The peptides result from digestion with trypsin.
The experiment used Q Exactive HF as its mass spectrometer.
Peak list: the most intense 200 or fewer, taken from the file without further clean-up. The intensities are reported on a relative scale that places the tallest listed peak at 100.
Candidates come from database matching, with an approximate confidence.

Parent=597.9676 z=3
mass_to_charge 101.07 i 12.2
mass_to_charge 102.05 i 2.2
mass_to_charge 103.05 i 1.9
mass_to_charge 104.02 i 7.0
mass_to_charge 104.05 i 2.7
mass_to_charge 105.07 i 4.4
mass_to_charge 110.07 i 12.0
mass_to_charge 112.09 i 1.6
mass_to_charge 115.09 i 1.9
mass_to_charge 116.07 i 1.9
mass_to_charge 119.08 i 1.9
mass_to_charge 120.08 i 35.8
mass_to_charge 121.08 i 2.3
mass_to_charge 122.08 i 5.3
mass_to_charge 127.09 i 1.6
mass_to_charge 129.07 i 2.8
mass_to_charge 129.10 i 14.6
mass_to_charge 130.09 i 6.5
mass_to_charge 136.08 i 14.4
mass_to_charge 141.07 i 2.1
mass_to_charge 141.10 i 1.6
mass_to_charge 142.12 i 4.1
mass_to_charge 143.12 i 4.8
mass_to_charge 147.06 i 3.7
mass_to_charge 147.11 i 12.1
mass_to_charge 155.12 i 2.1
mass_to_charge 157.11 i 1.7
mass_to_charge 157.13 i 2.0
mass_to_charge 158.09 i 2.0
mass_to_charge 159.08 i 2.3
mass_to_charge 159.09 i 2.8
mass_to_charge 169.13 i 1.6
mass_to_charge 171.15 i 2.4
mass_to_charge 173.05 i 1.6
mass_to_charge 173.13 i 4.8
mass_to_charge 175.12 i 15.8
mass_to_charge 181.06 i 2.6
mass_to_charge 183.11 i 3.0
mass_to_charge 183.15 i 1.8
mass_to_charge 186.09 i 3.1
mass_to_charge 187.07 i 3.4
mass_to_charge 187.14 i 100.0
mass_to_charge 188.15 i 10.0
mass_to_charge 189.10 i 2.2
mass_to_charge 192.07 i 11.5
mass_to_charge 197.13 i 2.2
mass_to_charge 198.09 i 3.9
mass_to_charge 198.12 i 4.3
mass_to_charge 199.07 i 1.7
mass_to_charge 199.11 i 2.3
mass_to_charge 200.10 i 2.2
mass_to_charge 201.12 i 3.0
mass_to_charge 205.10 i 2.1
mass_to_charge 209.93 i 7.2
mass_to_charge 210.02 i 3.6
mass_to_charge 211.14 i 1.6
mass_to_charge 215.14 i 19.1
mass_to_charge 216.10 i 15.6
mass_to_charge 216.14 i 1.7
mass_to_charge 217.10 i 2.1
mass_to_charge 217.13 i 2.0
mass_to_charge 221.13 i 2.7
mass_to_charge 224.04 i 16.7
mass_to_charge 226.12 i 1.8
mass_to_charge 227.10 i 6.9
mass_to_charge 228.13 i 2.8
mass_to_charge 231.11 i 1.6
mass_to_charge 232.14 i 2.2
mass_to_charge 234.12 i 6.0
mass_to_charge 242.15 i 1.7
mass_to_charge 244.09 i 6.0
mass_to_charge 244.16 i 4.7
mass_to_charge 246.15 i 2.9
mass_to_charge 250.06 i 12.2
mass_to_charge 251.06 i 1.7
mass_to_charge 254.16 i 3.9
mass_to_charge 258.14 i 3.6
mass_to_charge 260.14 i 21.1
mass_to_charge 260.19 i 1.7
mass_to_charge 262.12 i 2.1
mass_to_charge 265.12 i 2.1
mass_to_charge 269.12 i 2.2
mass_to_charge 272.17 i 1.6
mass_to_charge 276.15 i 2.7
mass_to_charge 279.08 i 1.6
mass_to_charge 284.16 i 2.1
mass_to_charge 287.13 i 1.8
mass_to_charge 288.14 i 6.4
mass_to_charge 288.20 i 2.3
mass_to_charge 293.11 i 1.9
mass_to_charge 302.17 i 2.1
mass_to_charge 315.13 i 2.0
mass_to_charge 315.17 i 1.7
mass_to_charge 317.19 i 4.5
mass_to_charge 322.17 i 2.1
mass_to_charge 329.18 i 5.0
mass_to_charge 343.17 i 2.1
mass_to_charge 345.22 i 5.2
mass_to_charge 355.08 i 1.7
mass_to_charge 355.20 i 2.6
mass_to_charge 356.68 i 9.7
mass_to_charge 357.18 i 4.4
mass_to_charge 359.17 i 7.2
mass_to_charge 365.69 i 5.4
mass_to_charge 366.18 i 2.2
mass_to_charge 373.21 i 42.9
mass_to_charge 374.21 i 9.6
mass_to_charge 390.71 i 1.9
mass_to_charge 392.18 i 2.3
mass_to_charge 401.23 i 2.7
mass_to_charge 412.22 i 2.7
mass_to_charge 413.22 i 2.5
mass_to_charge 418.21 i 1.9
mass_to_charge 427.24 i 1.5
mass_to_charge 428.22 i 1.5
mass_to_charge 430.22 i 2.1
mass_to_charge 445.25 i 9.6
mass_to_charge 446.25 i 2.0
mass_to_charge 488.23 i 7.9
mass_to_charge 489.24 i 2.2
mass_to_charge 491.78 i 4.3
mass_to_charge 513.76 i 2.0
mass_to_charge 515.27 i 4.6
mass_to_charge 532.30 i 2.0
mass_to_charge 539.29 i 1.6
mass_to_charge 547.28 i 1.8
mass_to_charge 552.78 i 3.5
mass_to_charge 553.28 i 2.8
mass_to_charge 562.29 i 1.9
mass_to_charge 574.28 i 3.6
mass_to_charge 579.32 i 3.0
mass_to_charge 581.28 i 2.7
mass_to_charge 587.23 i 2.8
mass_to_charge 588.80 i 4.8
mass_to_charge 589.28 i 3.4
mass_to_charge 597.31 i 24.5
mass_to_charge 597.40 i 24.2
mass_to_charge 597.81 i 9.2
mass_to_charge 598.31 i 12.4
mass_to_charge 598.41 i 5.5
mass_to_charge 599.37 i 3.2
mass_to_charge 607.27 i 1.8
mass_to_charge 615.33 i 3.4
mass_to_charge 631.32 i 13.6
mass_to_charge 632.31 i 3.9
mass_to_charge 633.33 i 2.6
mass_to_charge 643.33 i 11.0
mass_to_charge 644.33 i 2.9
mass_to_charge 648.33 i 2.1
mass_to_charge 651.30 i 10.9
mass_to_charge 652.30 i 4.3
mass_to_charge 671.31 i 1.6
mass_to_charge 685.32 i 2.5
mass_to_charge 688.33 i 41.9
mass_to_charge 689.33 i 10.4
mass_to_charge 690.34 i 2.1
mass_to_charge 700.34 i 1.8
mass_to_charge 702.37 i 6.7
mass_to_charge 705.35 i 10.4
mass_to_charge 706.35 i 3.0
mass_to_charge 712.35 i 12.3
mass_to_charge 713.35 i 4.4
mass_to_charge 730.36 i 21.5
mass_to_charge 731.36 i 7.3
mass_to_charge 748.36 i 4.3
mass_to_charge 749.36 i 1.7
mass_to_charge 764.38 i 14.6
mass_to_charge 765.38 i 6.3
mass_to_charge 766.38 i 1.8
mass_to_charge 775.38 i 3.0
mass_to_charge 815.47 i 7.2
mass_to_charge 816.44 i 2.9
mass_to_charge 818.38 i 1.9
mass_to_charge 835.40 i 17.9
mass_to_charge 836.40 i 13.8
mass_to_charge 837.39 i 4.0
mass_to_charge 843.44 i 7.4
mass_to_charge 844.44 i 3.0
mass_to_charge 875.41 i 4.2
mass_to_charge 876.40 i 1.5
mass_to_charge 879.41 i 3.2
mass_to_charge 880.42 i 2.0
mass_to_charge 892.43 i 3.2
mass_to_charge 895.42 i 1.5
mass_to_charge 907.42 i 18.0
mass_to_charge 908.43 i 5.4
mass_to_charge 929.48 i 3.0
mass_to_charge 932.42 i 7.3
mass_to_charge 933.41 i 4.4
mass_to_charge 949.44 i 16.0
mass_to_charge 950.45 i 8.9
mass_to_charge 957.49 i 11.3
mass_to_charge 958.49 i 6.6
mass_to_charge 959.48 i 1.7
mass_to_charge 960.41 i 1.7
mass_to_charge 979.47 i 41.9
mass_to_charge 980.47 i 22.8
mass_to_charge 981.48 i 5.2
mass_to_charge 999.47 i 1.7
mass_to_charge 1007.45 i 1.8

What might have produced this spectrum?
RPFGGQSLNFGGEQAAR
Match probability: 99%

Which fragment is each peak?
immonium Q at 101.07; immonium E at 102.05; immonium R-NH3 at 112.09; immonium F at 120.08; immonium F 13C at 121.08; y1-H2O at 157.11; y1-NH3 at 158.09; y1 at 175.12; int(GGE) at 244.09; y2 at 246.15; b2 at 254.16; int(FGG) at 262.12; int(GEQ) at 315.13; int(SLN) at 315.17; y3 at 317.19; b6(2+) at 322.17; int(QSL) at 329.18; b7-H2O(2+) at 356.68; int(PFGG) at 359.17; b7(2+) at 365.69; b7(2+) 13C at 366.18; b3 at 401.23; y8(2+) at 418.21; y4-NH3 at 428.22; y4 at 445.25; y4 13C at 446.25; b5 at 515.27; b10(2+) at 552.78; b10(2+) 13C at 553.28; b11(2+) at 581.28; y6 at 631.32; y6 13C at 632.31; b6 at 643.33; b6 13C at 644.33; y7-NH3 at 671.31; y7 at 688.33; y7 13C at 689.33; y7 13C2 at 690.34; a7 at 702.37; b7-H2O at 712.35; b7-H2O 13C at 713.35; b7 at 730.36; b7 13C at 731.36; y8-NH3 at 818.38; y8 at 835.40; y8 13C at 836.40; b8 at 843.44; b8 13C at 844.44; y9-NH3 at 932.42; y9 at 949.44; y9 13C at 950.45; b9 at 957.49; b9 13C at 958.49

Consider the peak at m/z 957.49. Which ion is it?
The peak at m/z 957.49 is the ion b9, which here means the first 9 residues (RPFGGQSLN), charge 1+.

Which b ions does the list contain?
b2, b3, b5, b6, b7, b8, b9, b10 and b11.